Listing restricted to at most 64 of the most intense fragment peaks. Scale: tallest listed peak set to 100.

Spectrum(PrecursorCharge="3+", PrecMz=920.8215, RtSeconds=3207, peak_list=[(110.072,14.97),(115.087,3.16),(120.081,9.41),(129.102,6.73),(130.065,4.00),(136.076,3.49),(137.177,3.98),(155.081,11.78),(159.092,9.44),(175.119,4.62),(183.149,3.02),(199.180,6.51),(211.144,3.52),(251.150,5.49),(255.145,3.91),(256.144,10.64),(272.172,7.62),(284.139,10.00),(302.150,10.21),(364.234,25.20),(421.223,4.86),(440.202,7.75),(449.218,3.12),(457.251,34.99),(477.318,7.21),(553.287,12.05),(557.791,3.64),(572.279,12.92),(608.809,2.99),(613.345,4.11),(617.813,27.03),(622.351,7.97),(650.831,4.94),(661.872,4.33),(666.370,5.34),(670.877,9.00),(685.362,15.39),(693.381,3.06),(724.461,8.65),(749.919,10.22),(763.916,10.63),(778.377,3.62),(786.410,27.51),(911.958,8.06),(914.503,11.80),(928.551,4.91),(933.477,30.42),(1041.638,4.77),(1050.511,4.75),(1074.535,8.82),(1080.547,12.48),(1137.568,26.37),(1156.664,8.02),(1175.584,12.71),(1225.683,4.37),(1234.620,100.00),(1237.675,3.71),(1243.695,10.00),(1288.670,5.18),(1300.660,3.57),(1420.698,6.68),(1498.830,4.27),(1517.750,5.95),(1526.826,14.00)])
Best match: ILHIKHWLDSPWPGFFTLDGQPR
How sure: very high, 99%
Modifications: none
Molecular formula: C133H190N34O31
Theoretical neutral mass: 2759.4336 Da
Mass error: +3.3 ppm
Matched intensity: 79%
Bonds covered: 17 of 22
Taxon: Homo sapiens
Marked peaks:
| m/z | ion |
|---|---|
| 1234.620 | y11 |
| 457.251 | y4 |
| 933.477 | y8 |
| 786.410 | y7 |
| 617.813 | y11++ |
| 1137.568 | y10 |
| 364.234 | b3 |
| 685.362 | y6 |
| 110.072 | imm(H) |
| 1526.826 | b12 |
| 572.279 | y5 |
| 1080.547 | y9 |
| 155.081 | int. PG |
| 256.144 | int. PW-CO |
| 763.916 | b12++ |
| 302.150 | int. PGF |
| 284.139 | int. PW |
| 1243.695 | b10 |
| 159.092 | imm(W) |
| 120.081 | imm(F) |
| 670.877 | b11++ |
| 724.461 | b6-H2O |
| 1156.664 | b9 |
| 622.351 | b10++ |
| 272.172 | y2 |
| 477.318 | b4 |
| 1420.698 | y12 |
| 199.180 | a2 |
| 1517.750 | y13 |
| 251.150 | int. LH |
| 928.551 | b7 |
| 1041.638 | b8 |
| 175.119 | y1 |
| 1225.683 | b10-H2O |
| 661.872 | b11-H2O++ |
| 1498.830 | a12 |
| 613.345 | b10-H2O++ |
| 255.145 | y2-NH3 |
| 449.218 | int. PGFF |
| 608.809 | y11-H2O++ |

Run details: This sample is of Homo sapiens origin. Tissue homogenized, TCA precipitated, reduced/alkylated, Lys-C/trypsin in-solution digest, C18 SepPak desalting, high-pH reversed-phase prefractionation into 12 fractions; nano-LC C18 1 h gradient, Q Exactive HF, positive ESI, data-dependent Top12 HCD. Experimental condition: material: right atrium biopsy; clinical group: mitral valve regurgitation; fraction: 6. Proteins were cut into peptides with trypsin. For these spectra the fragmentation method was HCD.